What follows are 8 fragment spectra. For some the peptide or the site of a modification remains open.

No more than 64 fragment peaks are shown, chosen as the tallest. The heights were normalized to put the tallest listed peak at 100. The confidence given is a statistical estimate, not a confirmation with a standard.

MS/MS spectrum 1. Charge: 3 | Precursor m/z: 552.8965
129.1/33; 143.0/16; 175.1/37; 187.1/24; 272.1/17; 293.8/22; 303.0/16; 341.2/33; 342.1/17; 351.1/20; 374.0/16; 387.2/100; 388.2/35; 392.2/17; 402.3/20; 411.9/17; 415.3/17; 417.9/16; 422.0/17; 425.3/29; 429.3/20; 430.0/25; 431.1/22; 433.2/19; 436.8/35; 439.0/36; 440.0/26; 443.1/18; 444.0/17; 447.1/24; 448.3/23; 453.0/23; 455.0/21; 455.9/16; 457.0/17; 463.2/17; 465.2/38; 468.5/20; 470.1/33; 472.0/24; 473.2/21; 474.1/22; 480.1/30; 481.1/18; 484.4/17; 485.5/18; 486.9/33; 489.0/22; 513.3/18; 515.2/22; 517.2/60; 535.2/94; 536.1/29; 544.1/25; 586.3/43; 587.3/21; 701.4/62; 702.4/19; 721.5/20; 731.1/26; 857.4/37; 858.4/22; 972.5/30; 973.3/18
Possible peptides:
- VDS(ph)SSEDGVDAKPDR: 40%
- VDSS(ph)SEDGVDAKPDR: 35%
- VDSSS(ph)EDGVDAKPDR: 25%
The fragments leave the site open.
Taxon: Mus musculus
Observed mass: 1655.668 Da
Ion assignments under the best match:
129.1/33 [n/a]; 143.0/16 [n/a]; 175.1/37 [y1]; 187.1/24 [a2]; 272.1/17 [y2-H2O]; 293.8/22 [y5++]; 303.0/16 [n/a]; 341.2/33 [n/a]; 342.1/17 [n/a]; 351.1/20 [n/a]; 374.0/16 [n/a]; 387.2/100 [y3]; 388.2/35 [y3 13C]; 392.2/17 [n/a]; 402.3/20 [n/a]; 411.9/17 [n/a]; 415.3/17 [n/a]; 417.9/16 [n/a]; 422.0/17 [n/a]; 425.3/29 [n/a]; 429.3/20 [b8++ or y8++]; 430.0/25 [n/a]; 431.1/22 [n/a]; 433.2/19 [n/a]; 436.8/35 [n/a]; 439.0/36 [n/a]; 440.0/26 [n/a]; 443.1/18 [n/a]; 444.0/17 [n/a]; 447.1/24 [n/a]; 448.3/23 [n/a]; 453.0/23 [n/a]; 455.0/21 [n/a]; 455.9/16 [n/a]; 457.0/17 [n/a]; 463.2/17 [n/a]; 465.2/38 [n/a]; 468.5/20 [n/a]; 470.1/33 [n/a]; 472.0/24 [n/a]; 473.2/21 [n/a]; 474.1/22 [n/a]; 480.1/30 [n/a]; 481.1/18 [n/a]; 484.4/17 [n/a]; 485.5/18 [n/a]; 486.9/33 [y9++]; 489.0/22 [n/a]; 513.3/18 [n/a]; 515.2/22 [y4]; 517.2/60 [n/a]; 535.2/94 [n/a]; 536.1/29 [n/a]; 544.1/25 [n/a]; 586.3/43 [y5]; 587.3/21 [n/a]; 701.4/62 [y6]; 702.4/19 [y6 13C]; 721.5/20 [n/a]; 731.1/26 [n/a]; 857.4/37 [y8]; 858.4/22 [y8 13C]; 972.5/30 [y9]; 973.3/18 [n/a]

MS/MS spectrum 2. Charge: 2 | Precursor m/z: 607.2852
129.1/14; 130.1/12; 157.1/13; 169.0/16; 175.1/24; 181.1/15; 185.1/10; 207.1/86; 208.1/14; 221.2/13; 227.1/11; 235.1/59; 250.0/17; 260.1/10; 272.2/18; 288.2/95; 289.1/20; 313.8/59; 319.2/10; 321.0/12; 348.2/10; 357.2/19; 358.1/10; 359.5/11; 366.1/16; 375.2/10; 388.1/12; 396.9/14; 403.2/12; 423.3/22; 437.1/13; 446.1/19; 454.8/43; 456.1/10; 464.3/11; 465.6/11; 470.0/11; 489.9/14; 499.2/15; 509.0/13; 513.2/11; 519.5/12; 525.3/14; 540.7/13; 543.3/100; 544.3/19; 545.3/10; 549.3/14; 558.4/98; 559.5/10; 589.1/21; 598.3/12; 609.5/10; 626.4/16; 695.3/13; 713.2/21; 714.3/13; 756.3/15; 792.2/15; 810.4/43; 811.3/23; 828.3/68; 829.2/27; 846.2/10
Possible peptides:
- SFAPST(ph)PLTGR: 85%
- SFAPS(ph)TPLTGR: 15%
The fragments leave the site open.
Matched intensity: 44%
Bond coverage: 5 of 10
Taxon: Mus musculus
Observed mass: 1212.556 Da
Ion assignments under the best match:
129.1/14 [n/a]; 130.1/12 [n/a]; 157.1/13 [y1-H2O]; 169.0/16 [n/a]; 175.1/24 [y1]; 181.1/15 [n/a]; 185.1/10 [n/a]; 207.1/86 [a2]; 208.1/14 [n/a]; 221.2/13 [n/a]; 227.1/11 [n/a]; 235.1/59 [b2]; 250.0/17 [n/a]; 260.1/10 [n/a]; 272.2/18 [y5++]; 288.2/95 [n/a]; 289.1/20 [n/a]; 313.8/59 [y6-H3PO4++]; 319.2/10 [n/a]; 321.0/12 [n/a]; 348.2/10 [n/a]; 357.2/19 [n/a]; 358.1/10 [n/a]; 359.5/11 [n/a]; 366.1/16 [n/a]; 375.2/10 [a4]; 388.1/12 [n/a]; 396.9/14 [n/a]; 403.2/12 [b4]; 423.3/22 [n/a]; 437.1/13 [n/a]; 446.1/19 [n/a]; 454.8/43 [y8++]; 456.1/10 [n/a]; 464.3/11 [n/a]; 465.6/11 [n/a]; 470.0/11 [n/a]; 489.9/14 [n/a]; 499.2/15 [n/a]; 509.0/13 [n/a]; 513.2/11 [n/a]; 519.5/12 [n/a]; 525.3/14 [n/a]; 540.7/13 [n/a]; 543.3/100 [y5]; 544.3/19 [y5 13C]; 545.3/10 [n/a]; 549.3/14 [n/a]; 558.4/98 [precursor-H3PO4++]; 559.5/10 [n/a]; 589.1/21 [n/a]; 598.3/12 [precursor-H2O++]; 609.5/10 [n/a]; 626.4/16 [y6-H3PO4]; 695.3/13 [n/a]; 713.2/21 [n/a]; 714.3/13 [n/a]; 756.3/15 [n/a]; 792.2/15 [n/a]; 810.4/43 [y8-H3PO4]; 811.3/23 [y7]; 828.3/68 [n/a]; 829.2/27 [n/a]; 846.2/10 [n/a]

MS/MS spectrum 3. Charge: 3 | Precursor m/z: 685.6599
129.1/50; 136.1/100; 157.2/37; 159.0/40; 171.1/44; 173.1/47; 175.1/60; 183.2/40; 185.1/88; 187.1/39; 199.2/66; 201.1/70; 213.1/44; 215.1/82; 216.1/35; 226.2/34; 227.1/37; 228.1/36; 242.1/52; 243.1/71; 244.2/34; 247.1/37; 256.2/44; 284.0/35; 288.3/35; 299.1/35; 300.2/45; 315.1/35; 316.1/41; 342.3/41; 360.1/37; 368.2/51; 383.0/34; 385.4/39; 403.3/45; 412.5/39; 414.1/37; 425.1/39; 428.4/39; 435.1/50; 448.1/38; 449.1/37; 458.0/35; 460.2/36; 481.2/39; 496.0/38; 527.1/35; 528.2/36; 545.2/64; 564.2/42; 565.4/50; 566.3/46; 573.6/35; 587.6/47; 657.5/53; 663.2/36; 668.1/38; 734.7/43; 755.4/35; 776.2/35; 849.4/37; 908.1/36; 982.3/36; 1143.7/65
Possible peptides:
- RGQS(ph)GAPADAPPAASQAAPPR as its M+2 isotope: 25%
- RGQSGAPADAPPAAS(ph)QAAPPR as its M+2 isotope: 20%
The fragments leave the site open.
Observed mass: 2053.958 Da (M+2 peak)
Ion assignments under the best match:
129.1/50 [a1]; 136.1/100 [n/a]; 157.2/37 [n/a]; 159.0/40 [n/a]; 171.1/44 [n/a]; 173.1/47 [n/a]; 175.1/60 [y1]; 183.2/40 [n/a]; 185.1/88 [n/a]; 187.1/39 [n/a]; 199.2/66 [n/a]; 201.1/70 [n/a]; 213.1/44 [n/a]; 215.1/82 [n/a]; 216.1/35 [n/a]; 226.2/34 [n/a]; 227.1/37 [n/a]; 228.1/36 [n/a]; 242.1/52 [n/a]; 243.1/71 [n/a]; 244.2/34 [n/a]; 247.1/37 [n/a]; 256.2/44 [n/a]; 284.0/35 [n/a]; 288.3/35 [n/a]; 299.1/35 [n/a]; 300.2/45 [n/a]; 315.1/35 [n/a]; 316.1/41 [n/a]; 342.3/41 [b3]; 360.1/37 [n/a]; 368.2/51 [n/a]; 383.0/34 [n/a]; 385.4/39 [n/a]; 403.3/45 [b8++]; 412.5/39 [n/a]; 414.1/37 [n/a]; 425.1/39 [n/a]; 428.4/39 [n/a]; 435.1/50 [n/a]; 448.1/38 [n/a]; 449.1/37 [n/a]; 458.0/35 [n/a]; 460.2/36 [n/a]; 481.2/39 [n/a]; 496.0/38 [n/a]; 527.1/35 [n/a]; 528.2/36 [n/a]; 545.2/64 [n/a]; 564.2/42 [n/a]; 565.4/50 [n/a]; 566.3/46 [n/a]; 573.6/35 [n/a]; 587.6/47 [n/a]; 657.5/53 [n/a]; 663.2/36 [n/a]; 668.1/38 [n/a]; 734.7/43 [n/a]; 755.4/35 [n/a]; 776.2/35 [n/a]; 849.4/37 [n/a]; 908.1/36 [n/a]; 982.3/36 [n/a]; 1143.7/65 [n/a]

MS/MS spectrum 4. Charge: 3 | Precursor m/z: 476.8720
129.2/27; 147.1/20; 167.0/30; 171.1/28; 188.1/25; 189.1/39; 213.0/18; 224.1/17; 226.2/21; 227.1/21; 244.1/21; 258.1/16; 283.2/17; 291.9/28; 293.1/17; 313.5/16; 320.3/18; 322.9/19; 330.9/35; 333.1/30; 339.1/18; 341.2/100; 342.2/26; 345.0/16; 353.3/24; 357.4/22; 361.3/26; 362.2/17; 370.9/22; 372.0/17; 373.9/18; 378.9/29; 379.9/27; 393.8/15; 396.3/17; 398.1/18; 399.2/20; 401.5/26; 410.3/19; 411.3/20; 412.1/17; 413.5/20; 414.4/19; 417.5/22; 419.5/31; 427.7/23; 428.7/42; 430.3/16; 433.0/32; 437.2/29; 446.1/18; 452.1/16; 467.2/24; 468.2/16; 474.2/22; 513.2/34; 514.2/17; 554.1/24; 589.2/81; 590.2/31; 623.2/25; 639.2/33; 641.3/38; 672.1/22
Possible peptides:
- RTSEDTSSGS(ph)PPK: 55%
- RTSEDTSS(ph)GSPPK: 20%
- RTSEDTS(ph)SGSPPK: 20%
- RTSEDT(ph)SSGSPPK: 5%
The fragments leave the site open.
Taxon: Mus musculus
Observed mass: 1427.594 Da
Ion assignments under the best match:
129.2/27 [a1 or y1-H2O]; 147.1/20 [y1]; 167.0/30 [n/a]; 171.1/28 [n/a]; 188.1/25 [n/a]; 189.1/39 [n/a]; 213.0/18 [n/a]; 224.1/17 [n/a]; 226.2/21 [n/a]; 227.1/21 [n/a]; 244.1/21 [y2]; 258.1/16 [b2]; 283.2/17 [n/a]; 291.9/28 [n/a]; 293.1/17 [n/a]; 313.5/16 [n/a]; 320.3/18 [n/a]; 322.9/19 [n/a]; 330.9/35 [n/a]; 333.1/30 [n/a]; 339.1/18 [n/a]; 341.2/100 [y3]; 342.2/26 [n/a]; 345.0/16 [n/a]; 353.3/24 [n/a]; 357.4/22 [n/a]; 361.3/26 [n/a]; 362.2/17 [n/a]; 370.9/22 [n/a]; 372.0/17 [n/a]; 373.9/18 [n/a]; 378.9/29 [n/a]; 379.9/27 [n/a]; 393.8/15 [n/a]; 396.3/17 [n/a]; 398.1/18 [n/a]; 399.2/20 [n/a]; 401.5/26 [n/a]; 410.3/19 [y4-H3PO4]; 411.3/20 [n/a]; 412.1/17 [n/a]; 413.5/20 [n/a]; 414.4/19 [n/a]; 417.5/22 [n/a]; 419.5/31 [n/a]; 427.7/23 [n/a]; 428.7/42 [n/a]; 430.3/16 [n/a]; 433.0/32 [b8++]; 437.2/29 [n/a]; 446.1/18 [n/a]; 452.1/16 [n/a]; 467.2/24 [y5-H3PO4]; 468.2/16 [n/a]; 474.2/22 [b4]; 513.2/34 [n/a]; 514.2/17 [n/a]; 554.1/24 [n/a]; 589.2/81 [b5]; 590.2/31 [b5 13C]; 623.2/25 [n/a]; 639.2/33 [n/a]; 641.3/38 [n/a]; 672.1/22 [n/a]

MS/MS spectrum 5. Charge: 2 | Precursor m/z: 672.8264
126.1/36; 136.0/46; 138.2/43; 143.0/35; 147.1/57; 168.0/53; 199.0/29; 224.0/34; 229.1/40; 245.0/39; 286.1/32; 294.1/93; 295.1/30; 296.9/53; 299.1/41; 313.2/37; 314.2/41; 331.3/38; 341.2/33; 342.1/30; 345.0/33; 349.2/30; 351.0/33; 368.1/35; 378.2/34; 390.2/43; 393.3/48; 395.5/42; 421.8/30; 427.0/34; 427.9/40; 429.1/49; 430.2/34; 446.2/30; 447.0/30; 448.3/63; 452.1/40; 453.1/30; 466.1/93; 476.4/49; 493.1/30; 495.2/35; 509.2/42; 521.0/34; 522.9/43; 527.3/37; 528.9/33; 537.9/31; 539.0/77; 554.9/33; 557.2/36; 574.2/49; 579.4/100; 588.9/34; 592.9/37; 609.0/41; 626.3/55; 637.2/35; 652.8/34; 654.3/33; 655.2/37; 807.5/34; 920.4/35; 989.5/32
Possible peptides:
- AVSS(ph)LDILGDFK: 85%
- AVS(ph)SLDILGDFK: 10%
The fragments leave the site open.
Matched intensity: 18%
Bond coverage: 6 of 11
Taxon: Mus musculus
Observed mass: 1343.638 Da
Ion assignments under the best match:
126.1/36 [n/a]; 136.0/46 [n/a]; 138.2/43 [n/a]; 143.0/35 [a2]; 147.1/57 [y1]; 168.0/53 [n/a]; 199.0/29 [n/a]; 224.0/34 [n/a]; 229.1/40 [n/a]; 245.0/39 [n/a]; 286.1/32 [n/a]; 294.1/93 [y2]; 295.1/30 [n/a]; 296.9/53 [n/a]; 299.1/41 [n/a]; 313.2/37 [n/a]; 314.2/41 [n/a]; 331.3/38 [n/a]; 341.2/33 [n/a]; 342.1/30 [n/a]; 345.0/33 [n/a]; 349.2/30 [n/a]; 351.0/33 [n/a]; 368.1/35 [n/a]; 378.2/34 [n/a]; 390.2/43 [n/a]; 393.3/48 [n/a]; 395.5/42 [n/a]; 421.8/30 [n/a]; 427.0/34 [n/a]; 427.9/40 [n/a]; 429.1/49 [n/a]; 430.2/34 [n/a]; 446.2/30 [n/a]; 447.0/30 [n/a]; 448.3/63 [n/a]; 452.1/40 [n/a]; 453.1/30 [n/a]; 466.1/93 [y4]; 476.4/49 [n/a]; 493.1/30 [n/a]; 495.2/35 [n/a]; 509.2/42 [n/a]; 521.0/34 [n/a]; 522.9/43 [n/a]; 527.3/37 [n/a]; 528.9/33 [n/a]; 537.9/31 [n/a]; 539.0/77 [n/a]; 554.9/33 [n/a]; 557.2/36 [n/a]; 574.2/49 [n/a]; 579.4/100 [y5]; 588.9/34 [n/a]; 592.9/37 [n/a]; 609.0/41 [n/a]; 626.3/55 [n/a]; 637.2/35 [n/a]; 652.8/34 [n/a]; 654.3/33 [n/a]; 655.2/37 [n/a]; 807.5/34 [y7]; 920.4/35 [y8]; 989.5/32 [y9-H3PO4]

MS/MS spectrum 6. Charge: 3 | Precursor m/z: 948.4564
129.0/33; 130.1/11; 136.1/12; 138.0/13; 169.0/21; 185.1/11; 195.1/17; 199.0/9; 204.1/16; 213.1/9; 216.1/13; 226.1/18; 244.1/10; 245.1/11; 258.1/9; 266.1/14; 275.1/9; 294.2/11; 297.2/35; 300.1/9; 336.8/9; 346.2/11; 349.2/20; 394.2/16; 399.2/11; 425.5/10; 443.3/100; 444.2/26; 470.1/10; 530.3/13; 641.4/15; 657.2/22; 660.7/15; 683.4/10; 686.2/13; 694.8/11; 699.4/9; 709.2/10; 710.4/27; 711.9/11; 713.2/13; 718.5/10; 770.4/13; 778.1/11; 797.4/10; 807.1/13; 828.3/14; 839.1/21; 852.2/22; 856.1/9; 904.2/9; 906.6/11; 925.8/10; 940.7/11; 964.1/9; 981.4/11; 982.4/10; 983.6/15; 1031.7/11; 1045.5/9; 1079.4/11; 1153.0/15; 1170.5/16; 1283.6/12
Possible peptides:
- KPPAPPS(ph)PVQSQSPS(ph)TNWSPAVPAKK: 35%
- KPPAPPS(ph)PVQSQS(ph)PSTNWSPAVPAKK: 20%
- KPPAPPS(ph)PVQSQSPST(ph)NWSPAVPAKK: 15%
- KPPAPPSPVQSQS(ph)PS(ph)TNWSPAVPAKK: 10%
The fragments leave the site open.
Observed mass: 2842.347 Da
Ion assignments under the best match:
129.0/33 [y1-H2O]; 130.1/11 [n/a]; 136.1/12 [n/a]; 138.0/13 [n/a]; 169.0/21 [n/a]; 185.1/11 [n/a]; 195.1/17 [n/a]; 199.0/9 [n/a]; 204.1/16 [n/a]; 213.1/9 [n/a]; 216.1/13 [n/a]; 226.1/18 [b2]; 244.1/10 [n/a]; 245.1/11 [n/a]; 258.1/9 [n/a]; 266.1/14 [n/a]; 275.1/9 [y2]; 294.2/11 [n/a]; 297.2/35 [n/a]; 300.1/9 [n/a]; 336.8/9 [n/a]; 346.2/11 [y3]; 349.2/20 [n/a]; 394.2/16 [b4]; 399.2/11 [y8++]; 425.5/10 [n/a]; 443.3/100 [y4]; 444.2/26 [y4 13C]; 470.1/10 [n/a]; 530.3/13 [n/a]; 641.4/15 [n/a]; 657.2/22 [b7-H3PO4]; 660.7/15 [n/a]; 683.4/10 [n/a]; 686.2/13 [n/a]; 694.8/11 [n/a]; 699.4/9 [n/a]; 709.2/10 [n/a]; 710.4/27 [y7]; 711.9/11 [n/a]; 713.2/13 [n/a]; 718.5/10 [n/a]; 770.4/13 [n/a]; 778.1/11 [n/a]; 797.4/10 [y8]; 807.1/13 [n/a]; 828.3/14 [n/a]; 839.1/21 [n/a]; 852.2/22 [n/a]; 856.1/9 [n/a]; 904.2/9 [n/a]; 906.6/11 [n/a]; 925.8/10 [n/a]; 940.7/11 [n/a]; 964.1/9 [n/a]; 981.4/11 [b10-H3PO4]; 982.4/10 [n/a]; 983.6/15 [y9]; 1031.7/11 [n/a]; 1045.5/9 [n/a]; 1079.4/11 [n/a]; 1153.0/15 [n/a]; 1170.5/16 [n/a]; 1283.6/12 [n/a]

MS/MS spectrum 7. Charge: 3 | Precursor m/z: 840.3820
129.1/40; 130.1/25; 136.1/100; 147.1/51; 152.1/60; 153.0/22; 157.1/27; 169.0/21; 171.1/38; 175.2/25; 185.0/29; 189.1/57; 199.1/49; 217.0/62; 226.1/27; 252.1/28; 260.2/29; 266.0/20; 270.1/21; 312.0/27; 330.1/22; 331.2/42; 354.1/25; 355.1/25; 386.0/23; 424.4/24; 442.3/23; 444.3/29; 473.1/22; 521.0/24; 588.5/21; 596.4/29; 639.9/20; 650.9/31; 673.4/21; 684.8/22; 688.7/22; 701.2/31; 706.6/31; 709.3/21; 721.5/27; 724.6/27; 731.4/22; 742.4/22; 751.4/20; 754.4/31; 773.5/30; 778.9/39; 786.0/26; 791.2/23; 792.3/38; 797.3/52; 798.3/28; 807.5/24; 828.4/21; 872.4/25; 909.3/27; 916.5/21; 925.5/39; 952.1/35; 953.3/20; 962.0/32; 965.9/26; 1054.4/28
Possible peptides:
- SESPTADSDASS(ph)LHEQPQQIAIK: 30%
- SESPTADS(ph)DASSLHEQPQQIAIK: 25%
- SESPTADSDAS(ph)SLHEQPQQIAIK: 25%
- SES(ph)PTADSDASSLHEQPQQIAIK: 10%
The fragments leave the site open.
Taxon: Mus musculus
Observed mass: 2518.124 Da
Ion assignments under the best match:
129.1/40 [y1-H2O]; 130.1/25 [n/a]; 136.1/100 [n/a]; 147.1/51 [y1]; 152.1/60 [n/a]; 153.0/22 [n/a]; 157.1/27 [n/a]; 169.0/21 [n/a]; 171.1/38 [n/a]; 175.2/25 [n/a]; 185.0/29 [n/a]; 189.1/57 [a2]; 199.1/49 [n/a]; 217.0/62 [b2]; 226.1/27 [n/a]; 252.1/28 [n/a]; 260.2/29 [y2]; 266.0/20 [n/a]; 270.1/21 [n/a]; 312.0/27 [n/a]; 330.1/22 [n/a]; 331.2/42 [y3]; 354.1/25 [n/a]; 355.1/25 [n/a]; 386.0/23 [n/a]; 424.4/24 [n/a]; 442.3/23 [n/a]; 444.3/29 [y4]; 473.1/22 [n/a]; 521.0/24 [n/a]; 588.5/21 [n/a]; 596.4/29 [y10++]; 639.9/20 [n/a]; 650.9/31 [n/a]; 673.4/21 [y18+++]; 684.8/22 [n/a]; 688.7/22 [n/a]; 701.2/31 [n/a]; 706.6/31 [n/a]; 709.3/21 [n/a]; 721.5/27 [n/a]; 724.6/27 [n/a]; 731.4/22 [n/a]; 742.4/22 [n/a]; 751.4/20 [n/a]; 754.4/31 [n/a]; 773.5/30 [n/a]; 778.9/39 [n/a]; 786.0/26 [n/a]; 791.2/23 [n/a]; 792.3/38 [n/a]; 797.3/52 [y7]; 798.3/28 [y7 13C]; 807.5/24 [n/a]; 828.4/21 [n/a]; 872.4/25 [n/a]; 909.3/27 [n/a]; 916.5/21 [y16++]; 925.5/39 [y8]; 952.1/35 [n/a]; 953.3/20 [n/a]; 962.0/32 [n/a]; 965.9/26 [n/a]; 1054.4/28 [n/a]

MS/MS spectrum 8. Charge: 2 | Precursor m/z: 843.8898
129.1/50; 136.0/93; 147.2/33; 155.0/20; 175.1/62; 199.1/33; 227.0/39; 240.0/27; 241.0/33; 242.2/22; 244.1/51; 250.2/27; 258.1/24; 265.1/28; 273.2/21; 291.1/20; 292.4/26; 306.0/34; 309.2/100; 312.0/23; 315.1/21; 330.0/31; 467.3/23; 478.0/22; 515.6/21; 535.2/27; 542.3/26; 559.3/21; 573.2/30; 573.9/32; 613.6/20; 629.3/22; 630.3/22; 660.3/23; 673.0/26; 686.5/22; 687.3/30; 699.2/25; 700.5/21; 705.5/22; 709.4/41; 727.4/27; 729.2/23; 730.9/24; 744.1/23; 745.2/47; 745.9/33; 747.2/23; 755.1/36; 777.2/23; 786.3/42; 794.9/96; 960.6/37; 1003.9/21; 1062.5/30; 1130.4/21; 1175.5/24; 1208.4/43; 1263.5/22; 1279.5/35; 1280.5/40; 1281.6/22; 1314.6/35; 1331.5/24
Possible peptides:
- KES(ph)SNTDSAGALGTLR: 50%
- KESS(ph)NTDSAGALGTLR: 35%
- KESSNT(ph)DSAGALGTLR: 10%
The fragments leave the site open.
Taxon: Mus musculus
Observed mass: 1685.765 Da
Ion assignments under the best match:
129.1/50 [n/a]; 136.0/93 [n/a]; 147.2/33 [n/a]; 155.0/20 [n/a]; 175.1/62 [y1]; 199.1/33 [n/a]; 227.0/39 [n/a]; 240.0/27 [b2-H2O]; 241.0/33 [b2-NH3]; 242.2/22 [n/a]; 244.1/51 [n/a]; 250.2/27 [n/a]; 258.1/24 [b2]; 265.1/28 [n/a]; 273.2/21 [n/a]; 291.1/20 [n/a]; 292.4/26 [n/a]; 306.0/34 [n/a]; 309.2/100 [n/a]; 312.0/23 [n/a]; 315.1/21 [n/a]; 330.0/31 [n/a]; 467.3/23 [n/a]; 478.0/22 [n/a]; 515.6/21 [n/a]; 535.2/27 [n/a]; 542.3/26 [y5-NH3]; 559.3/21 [y5]; 573.2/30 [n/a]; 573.9/32 [n/a]; 613.6/20 [n/a]; 629.3/22 [b6-H3PO4]; 630.3/22 [n/a]; 660.3/23 [n/a]; 673.0/26 [n/a]; 686.5/22 [n/a]; 687.3/30 [y7]; 699.2/25 [a6]; 700.5/21 [b14++]; 705.5/22 [n/a]; 709.4/41 [b6-H2O]; 727.4/27 [b6]; 729.2/23 [n/a]; 730.9/24 [y15-H3PO4++]; 744.1/23 [b7-H3PO4]; 745.2/47 [n/a]; 745.9/33 [n/a]; 747.2/23 [n/a]; 755.1/36 [n/a]; 777.2/23 [n/a]; 786.3/42 [n/a]; 794.9/96 [precursor-H3PO4++]; 960.6/37 [y10]; 1003.9/21 [n/a]; 1062.5/30 [n/a]; 1130.4/21 [n/a]; 1175.5/24 [y12]; 1208.4/43 [n/a]; 1263.5/22 [n/a]; 1279.5/35 [n/a]; 1280.5/40 [b13-H2O]; 1281.6/22 [b13-H2O 13C]; 1314.6/35 [n/a]; 1331.5/24 [y14-H3PO4]

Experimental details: The biological source of the sample is Mus musculus. Data acquired on Orbitrap Fusion Lumos. MS2 resolution: low (0.5 m/z tolerance).